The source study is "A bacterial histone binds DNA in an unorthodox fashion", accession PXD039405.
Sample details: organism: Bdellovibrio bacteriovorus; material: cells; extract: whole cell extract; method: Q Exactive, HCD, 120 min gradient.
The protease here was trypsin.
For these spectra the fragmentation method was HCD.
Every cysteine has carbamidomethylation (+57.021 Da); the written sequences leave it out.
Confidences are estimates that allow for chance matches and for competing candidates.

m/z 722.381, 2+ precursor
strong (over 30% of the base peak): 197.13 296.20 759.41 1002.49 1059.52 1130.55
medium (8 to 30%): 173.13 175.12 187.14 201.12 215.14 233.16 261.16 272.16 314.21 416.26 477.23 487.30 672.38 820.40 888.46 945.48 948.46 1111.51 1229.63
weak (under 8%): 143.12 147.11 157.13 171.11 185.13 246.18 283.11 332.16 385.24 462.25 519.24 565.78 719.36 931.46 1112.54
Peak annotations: {"175.12": "y1 +R", "416.26": "y4 +GAI", "487.30": "y5 +A", "672.38": "y7 +GQ", "759.41": "y8 +S", "888.46": "y9 +E", "945.48": "y10 +G", "1002.49": "y11 +G", "1059.52": "y12 +G", "1130.55": "y13 +A", "565.78": "y13(2+)", "1229.63": "y14 +V", "215.14": "b2 +IT", "314.21": "b3 +V", "385.24": "b4 +A", "1112.54": "y13-H2O", "197.13": "b2-H2O", "296.20": "b3-H2O", "187.14": "a2", "143.12": "internal VA-CO", "171.11": "internal VA", "173.13": "internal TV-CO", "201.12": "internal TV", "272.16": "internal TVA"}
Candidate peptides:
1. ITVAGGGESGQAGAIR [secure, 99%]
Molecular formula: C59H102N20O22; Calculated mass: 1442.7478 Da; Share of listed intensity explained: 83%; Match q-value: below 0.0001; From protein: Small ribosomal subunit protein uS9 (rpsI, Q6MQH4); Position in protein: 67-82; Observed mass: 1442.747 Da; Order not fixed by the main ion series: I1-T2, G10-Q11, G13-I15
Likely interfering peptide: ALM[Oxidation]YQTTVNEEK (2+, m/z 721.84): y1 147.11, b2 185.13, b3 332.16, y4 519.24, y6 719.36, y7 820.40, y8 948.46